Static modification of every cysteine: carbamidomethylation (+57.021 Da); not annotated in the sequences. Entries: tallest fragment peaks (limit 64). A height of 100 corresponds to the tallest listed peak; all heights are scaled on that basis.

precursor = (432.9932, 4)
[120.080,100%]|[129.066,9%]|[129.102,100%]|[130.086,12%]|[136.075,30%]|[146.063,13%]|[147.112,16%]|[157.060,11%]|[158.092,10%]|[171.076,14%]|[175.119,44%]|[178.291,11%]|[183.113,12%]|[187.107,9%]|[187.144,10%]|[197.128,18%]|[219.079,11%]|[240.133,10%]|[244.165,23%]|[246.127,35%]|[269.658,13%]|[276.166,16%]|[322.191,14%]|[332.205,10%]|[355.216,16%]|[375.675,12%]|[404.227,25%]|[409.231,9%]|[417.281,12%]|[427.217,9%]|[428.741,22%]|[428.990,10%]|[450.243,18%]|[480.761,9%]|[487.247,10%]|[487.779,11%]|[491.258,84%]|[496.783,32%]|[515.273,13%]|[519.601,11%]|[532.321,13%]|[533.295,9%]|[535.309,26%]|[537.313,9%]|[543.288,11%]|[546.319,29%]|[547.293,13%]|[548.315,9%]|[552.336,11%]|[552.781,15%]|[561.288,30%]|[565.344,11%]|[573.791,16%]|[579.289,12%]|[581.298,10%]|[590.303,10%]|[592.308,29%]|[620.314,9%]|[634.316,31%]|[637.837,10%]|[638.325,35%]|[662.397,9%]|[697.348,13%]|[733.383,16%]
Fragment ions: 175.119 = y1 +R; 276.166 = y2 +T; 404.227 = y3 +Q; 491.258 = y4 +S; 638.325 = y5 +F; 535.309 = b4; 332.205 = b5^2 +K; 496.783 = b8^2 +VTE; 546.319 = b9^2 +V; 158.092 = y1-NH3; 620.314 = y5-H2O; 487.779 = b8-H2O^2; 537.313 = b9-H2O^2; 120.080 = F immonium
Potential peptides:
1) RLQHKVTEVFSQTR 0.99
Mods: none
Formula: C75H125N25O22
Theoretical neutral mass: 1727.9431 Da
Mass error: +0.3 ppm
Intensity explained: 35%
Bond coverage: 8 of 13
Protein: Piwi-like protein 1 (Piwil1, Q9JMB7)
Residues: 174-187
Taxon: Mus musculus
Observed mass: 1727.944 Da
Residues the ladder does not order: R1-H4, V6-E8

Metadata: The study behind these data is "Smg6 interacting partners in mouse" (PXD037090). Sample organism: Mus musculus. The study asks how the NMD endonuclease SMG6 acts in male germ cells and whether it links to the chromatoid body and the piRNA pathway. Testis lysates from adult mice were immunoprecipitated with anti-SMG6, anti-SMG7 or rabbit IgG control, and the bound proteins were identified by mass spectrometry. Sample conditions: material: chromatoid body from testis; genotype: control (Smg6 floxed, Ngn3-Cre negative); extract: DDX4 immunoprecipitation (chromatoid body isolation). Peptides were generated by digestion with trypsin. The spectra come from LTQ Orbitrap Elite, and fragmentation was by HCD.